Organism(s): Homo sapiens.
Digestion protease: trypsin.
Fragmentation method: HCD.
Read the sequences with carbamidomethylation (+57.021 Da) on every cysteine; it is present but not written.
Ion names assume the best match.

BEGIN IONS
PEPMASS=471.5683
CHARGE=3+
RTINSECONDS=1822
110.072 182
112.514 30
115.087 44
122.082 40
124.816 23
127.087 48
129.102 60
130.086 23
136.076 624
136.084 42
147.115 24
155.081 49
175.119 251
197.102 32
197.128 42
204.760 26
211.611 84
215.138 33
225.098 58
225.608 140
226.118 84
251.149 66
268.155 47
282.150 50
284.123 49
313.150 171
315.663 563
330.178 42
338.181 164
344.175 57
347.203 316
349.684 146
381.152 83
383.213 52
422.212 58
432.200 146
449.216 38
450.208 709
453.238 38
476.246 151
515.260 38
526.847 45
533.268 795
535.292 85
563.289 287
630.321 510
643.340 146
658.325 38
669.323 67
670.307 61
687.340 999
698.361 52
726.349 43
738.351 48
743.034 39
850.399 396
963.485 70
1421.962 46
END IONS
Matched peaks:
110.072  immonium H
127.087  GP-CO internal
136.076  immonium Y
155.081  GP internal
175.119  y1
197.102  SH-CO internal
225.098  SH internal
225.608  b4++
226.118  b2
251.149  HL internal
282.150  b5++
284.123  PGE internal
313.150  b3
315.663  y6++
330.178  y3-NH3
338.181  SHL internal
344.175  y7++
347.203  y3
422.212  a4
432.200  b4-H2O
450.208  b4
476.246  y4
515.260  y5-H2O
533.268  y5
563.289  b5
630.321  y6
658.325  y12++
669.323  y7-H2O
670.307  y7-NH3
687.340  y7
698.361  a6
726.349  b6
850.399  y8
963.485  y9
Leading candidate: PQSHLYGPGETAR
Match probability: 0.99
Close rivals: none close
PTMs: none | Chemical formula: C61H93N19O20 | Precursor neutral mass: 1411.683 Da